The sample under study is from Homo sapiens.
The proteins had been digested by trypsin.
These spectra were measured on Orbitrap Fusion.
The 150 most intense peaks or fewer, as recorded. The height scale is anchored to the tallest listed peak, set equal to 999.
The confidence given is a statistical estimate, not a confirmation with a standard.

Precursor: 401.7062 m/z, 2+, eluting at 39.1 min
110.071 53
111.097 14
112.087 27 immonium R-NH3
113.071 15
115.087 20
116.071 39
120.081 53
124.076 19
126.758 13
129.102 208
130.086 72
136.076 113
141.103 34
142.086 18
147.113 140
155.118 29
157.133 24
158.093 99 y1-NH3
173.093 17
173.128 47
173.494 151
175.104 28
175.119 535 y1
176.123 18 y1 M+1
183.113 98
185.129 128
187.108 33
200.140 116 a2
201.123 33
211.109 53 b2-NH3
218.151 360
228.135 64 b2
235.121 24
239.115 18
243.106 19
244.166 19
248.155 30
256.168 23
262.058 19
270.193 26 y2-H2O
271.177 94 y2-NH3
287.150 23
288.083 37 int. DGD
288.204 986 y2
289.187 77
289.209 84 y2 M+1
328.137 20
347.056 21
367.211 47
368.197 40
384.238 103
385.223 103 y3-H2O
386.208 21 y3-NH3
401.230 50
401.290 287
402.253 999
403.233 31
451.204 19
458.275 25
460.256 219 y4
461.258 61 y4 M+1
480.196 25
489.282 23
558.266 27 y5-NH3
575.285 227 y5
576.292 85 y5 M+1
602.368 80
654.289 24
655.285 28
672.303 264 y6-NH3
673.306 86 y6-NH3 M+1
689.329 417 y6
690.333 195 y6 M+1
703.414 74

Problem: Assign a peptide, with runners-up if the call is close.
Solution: INDGDLR - 0.99

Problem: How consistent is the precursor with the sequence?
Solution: Calculated m/z: 401.7063; error: -0.3 ppm.

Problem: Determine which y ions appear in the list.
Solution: y1, y2, y4, y5 and y6.

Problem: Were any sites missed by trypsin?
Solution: None.

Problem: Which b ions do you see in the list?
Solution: b2.